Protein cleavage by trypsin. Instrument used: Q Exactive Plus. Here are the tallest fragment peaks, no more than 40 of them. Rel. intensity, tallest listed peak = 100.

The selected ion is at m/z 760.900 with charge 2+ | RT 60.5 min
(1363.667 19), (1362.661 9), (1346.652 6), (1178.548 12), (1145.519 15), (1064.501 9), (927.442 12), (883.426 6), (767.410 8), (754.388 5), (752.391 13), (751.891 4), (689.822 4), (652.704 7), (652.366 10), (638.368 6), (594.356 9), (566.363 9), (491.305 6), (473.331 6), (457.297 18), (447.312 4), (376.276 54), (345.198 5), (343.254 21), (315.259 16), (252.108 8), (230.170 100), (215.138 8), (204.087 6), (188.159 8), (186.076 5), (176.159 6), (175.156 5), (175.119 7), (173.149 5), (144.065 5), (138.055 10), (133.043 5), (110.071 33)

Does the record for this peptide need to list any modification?
Yes. Present: a TMT 6/10/11-plex tag on the N-terminus, carbamidomethylation on C4 and a TMT 6/10/11-plex tag on K8.

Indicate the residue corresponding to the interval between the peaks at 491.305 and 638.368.
The match is phenylalanine (F): gap 147.063, residue mass 147.068.

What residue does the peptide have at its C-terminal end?
Residue: lysine (K).

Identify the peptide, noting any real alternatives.
* [TMT6plex]-INHC[Carbamidomethyl]EFDK[TMT6plex] 0.99

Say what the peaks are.
intact tag (230.170); y1 (376.276); immonium H (110.071); b1 (343.254); b2 (457.297); a1 (315.259); b7 (1145.519); p-NH3²⁺ (752.391); y5 (927.442); y7 (1178.548); y6 (1064.501); b3 (594.356); a3 (566.363); int. NH (252.108); y4 (767.410); y3 (638.368); y2 (491.305); b5 (883.426); immonium C(cam) (133.043); b4 (754.388); p-H2O²⁺ (751.891)

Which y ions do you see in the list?
y1, y2, y3, y4, y5, y6 and y7.

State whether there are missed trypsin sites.
It has none.

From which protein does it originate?
Serotransferrin (INHCA, A0A8C0TKF4), residues 545 to 552; it is shared, with other genes numbering 1.

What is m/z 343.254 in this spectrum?
The m/z 343.254 peak is b1, meaning the first residue (I), charge 1+.